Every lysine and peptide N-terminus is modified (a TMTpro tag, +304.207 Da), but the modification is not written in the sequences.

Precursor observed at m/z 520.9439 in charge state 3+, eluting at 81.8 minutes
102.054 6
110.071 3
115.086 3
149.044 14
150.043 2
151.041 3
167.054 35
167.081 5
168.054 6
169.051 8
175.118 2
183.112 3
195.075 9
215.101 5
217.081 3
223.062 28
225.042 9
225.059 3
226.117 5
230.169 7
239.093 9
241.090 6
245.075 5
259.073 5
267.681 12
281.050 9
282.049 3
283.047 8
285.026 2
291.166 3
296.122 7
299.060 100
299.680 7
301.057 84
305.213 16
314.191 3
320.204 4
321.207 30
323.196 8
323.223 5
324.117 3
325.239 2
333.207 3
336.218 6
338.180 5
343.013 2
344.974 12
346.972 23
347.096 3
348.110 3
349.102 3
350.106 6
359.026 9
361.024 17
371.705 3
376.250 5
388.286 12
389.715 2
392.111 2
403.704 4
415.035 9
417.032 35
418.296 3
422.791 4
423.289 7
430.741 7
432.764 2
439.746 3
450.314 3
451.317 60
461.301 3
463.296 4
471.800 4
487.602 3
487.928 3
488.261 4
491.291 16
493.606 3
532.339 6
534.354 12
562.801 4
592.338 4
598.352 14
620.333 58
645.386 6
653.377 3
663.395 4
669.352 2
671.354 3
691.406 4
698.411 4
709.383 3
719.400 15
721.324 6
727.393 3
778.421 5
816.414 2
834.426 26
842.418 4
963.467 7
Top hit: WEVDEM(ox)K
ID confidence: 99%
Modified residues: oxidation on M6; Monoisotopic mass: 1559.8151 Da; Mass error: -3.3 ppm; Share of listed intensity explained: 29%; Cleavages seen: 6 of 6; Observed mass: 1559.810 Da
Peak annotations: {"451.317": "y1", "598.352": "y2", "299.680": "y2 2+", "727.393": "y3", "842.418": "y4", "491.291": "b1", "620.333": "b2", "719.400": "b3", "834.426": "b4", "963.467": "b5", "534.354": "y2-CH4SO", "267.681": "y2-CH4SO 2+", "291.166": "y2-NH3 2+", "663.395": "y3-CH4SO", "709.383": "y3-H2O", "778.421": "y4-CH4SO", "816.414": "b4-H2O", "463.296": "a1", "592.338": "a2", "691.406": "a3", "392.111": "internal DEM(ox)", "102.054": "E immonium", "305.213": "cleaved tag"}

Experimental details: Proteins were digested with trypsin. Frag. method: HCD.